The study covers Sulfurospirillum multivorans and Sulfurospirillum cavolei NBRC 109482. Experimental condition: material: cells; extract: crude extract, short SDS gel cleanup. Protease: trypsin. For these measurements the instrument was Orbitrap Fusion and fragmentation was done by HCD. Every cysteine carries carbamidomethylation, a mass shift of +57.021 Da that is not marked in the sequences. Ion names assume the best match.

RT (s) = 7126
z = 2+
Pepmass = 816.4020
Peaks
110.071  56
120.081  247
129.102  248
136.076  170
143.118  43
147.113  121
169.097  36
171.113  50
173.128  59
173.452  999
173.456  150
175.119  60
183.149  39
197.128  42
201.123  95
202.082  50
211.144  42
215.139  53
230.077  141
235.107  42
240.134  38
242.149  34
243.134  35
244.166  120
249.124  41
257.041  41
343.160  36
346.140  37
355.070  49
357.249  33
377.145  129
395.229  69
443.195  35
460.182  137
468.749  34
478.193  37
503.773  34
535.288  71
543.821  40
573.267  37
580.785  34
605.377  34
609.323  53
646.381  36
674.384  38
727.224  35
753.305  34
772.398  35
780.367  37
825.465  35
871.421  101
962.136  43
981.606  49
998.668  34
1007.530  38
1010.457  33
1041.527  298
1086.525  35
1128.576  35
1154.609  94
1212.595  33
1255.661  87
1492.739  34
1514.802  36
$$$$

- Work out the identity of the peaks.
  [(147.113, "y(1)+ +K"), (395.229, "y(3)+ +TF"), (609.323, "y(5)+ +DV"), (871.421, "y(7)+ +FD"), (1041.527, "y(9)+ +GI"), (1154.609, "y(10)+ +I"), (1255.661, "y(11)+ +T"), (230.077, "b(2)+ +ND"), (377.145, "b(3)+ +F"), (478.193, "b(4)+ +T"), (129.102, "y(1)-H2O+"), (460.182, "b(4)-H2O+"), (573.267, "b(5)-H2O+"), (202.082, "a(2)+"), (120.081, "imm. F")]

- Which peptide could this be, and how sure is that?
  NDFTIGIFDDVTFK, 99%

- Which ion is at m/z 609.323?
  It is y(5)+ at m/z 609.323: the last 5 residues (DVTFK), charge 1+.

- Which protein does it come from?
  Pyruvate-ferredoxin/flavodoxin oxidoreductase (por, A0AA86AQI5, Sulfurospirillum multivorans), residues 388 to 401.

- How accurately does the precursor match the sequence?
  We calculate m/z 816.4012, so the error is +1.0 ppm.